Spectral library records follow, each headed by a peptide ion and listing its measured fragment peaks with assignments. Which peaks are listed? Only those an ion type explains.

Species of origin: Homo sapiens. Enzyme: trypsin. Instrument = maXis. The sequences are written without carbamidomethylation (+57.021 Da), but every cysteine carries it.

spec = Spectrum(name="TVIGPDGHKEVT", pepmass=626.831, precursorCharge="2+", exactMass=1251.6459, mass=[201.12, 314.21, 476.27, 558.28, 576.30, 617.83, 785.37, 882.43, 905.48, 939.45, 1034.52, 1052.54, 1105.59, 1133.60, 1252.65], relInt=[4, 4, 3, 5, 5, 4, 2, 19, 7, 31, 23, 58, 11, 11, 100], ann=["b2", "b3", "y4", "b11-H2O++", "y11++", "precursor-H2O++", "y7", "y8", "b9", "y9", "b10", "y10", "a11", "b11", "precursor"])
Assignment confidence: secure